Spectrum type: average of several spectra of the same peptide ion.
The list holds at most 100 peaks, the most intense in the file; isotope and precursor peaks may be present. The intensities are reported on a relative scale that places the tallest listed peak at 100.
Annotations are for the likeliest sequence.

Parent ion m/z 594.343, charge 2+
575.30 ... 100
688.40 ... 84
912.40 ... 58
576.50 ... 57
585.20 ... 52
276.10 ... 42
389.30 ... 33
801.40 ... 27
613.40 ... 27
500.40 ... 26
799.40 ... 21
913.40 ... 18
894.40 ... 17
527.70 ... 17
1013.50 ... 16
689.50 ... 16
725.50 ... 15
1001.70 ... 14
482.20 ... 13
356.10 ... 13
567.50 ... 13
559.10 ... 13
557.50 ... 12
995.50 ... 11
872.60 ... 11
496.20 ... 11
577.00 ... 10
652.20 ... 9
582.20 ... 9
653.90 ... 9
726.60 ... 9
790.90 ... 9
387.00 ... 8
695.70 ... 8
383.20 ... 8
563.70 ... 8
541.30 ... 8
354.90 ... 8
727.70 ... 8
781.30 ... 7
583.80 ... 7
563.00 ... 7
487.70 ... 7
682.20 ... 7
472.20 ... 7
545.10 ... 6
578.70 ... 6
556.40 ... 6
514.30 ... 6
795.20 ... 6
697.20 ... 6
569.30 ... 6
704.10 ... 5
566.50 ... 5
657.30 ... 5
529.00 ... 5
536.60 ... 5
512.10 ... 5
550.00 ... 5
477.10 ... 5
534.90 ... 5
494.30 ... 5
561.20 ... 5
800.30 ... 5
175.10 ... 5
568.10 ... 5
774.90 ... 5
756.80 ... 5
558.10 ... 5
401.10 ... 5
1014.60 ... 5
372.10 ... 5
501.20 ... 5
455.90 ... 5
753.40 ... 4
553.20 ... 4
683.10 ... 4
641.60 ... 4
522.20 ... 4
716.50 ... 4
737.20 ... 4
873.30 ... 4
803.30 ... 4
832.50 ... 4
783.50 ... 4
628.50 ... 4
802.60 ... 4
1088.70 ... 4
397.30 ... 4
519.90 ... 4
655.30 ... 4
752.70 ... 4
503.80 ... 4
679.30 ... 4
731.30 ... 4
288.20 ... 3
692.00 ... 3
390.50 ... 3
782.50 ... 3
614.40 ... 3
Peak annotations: 175.10: y1 | 276.10: y2 | 389.30: y3 | 575.30: y4 | 688.40: y5 | 801.40: y6 | 872.60: y7 | 1001.70: y8 | 1088.70: y9 | 500.40: b5 | 613.40: b6 | 799.40: b7 | 912.40: b8 | 1013.50: b9 | 783.50: y6-18 | 482.20: b5-18 | 894.40: b8-18 | 995.50: b9-18 | 288.20: a3 | 585.20: p-18^2 | 501.20: b5 13C | 614.40: b6 13C | 689.50: y5 13C | 800.30: b7 13C | 802.60: y6 13C | 913.40: b8 13C | 1014.60: b9 13C
Best candidate: VSEAILWLTR, confident, 99%
Formula: C55H90N14O15 | Calculated monoisotopic mass: 1186.6710 Da | Share of listed intensity explained: 55% | Backbone bonds with an ion: 9 of 9 | Taxon: Schizosaccharomyces pombe | Order not shown by the fragments: none

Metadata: The analysed material came from Schizosaccharomyces pombe. The fragmentation method was CID. Fragment masses are of low resolution, good to about 0.5 m/z.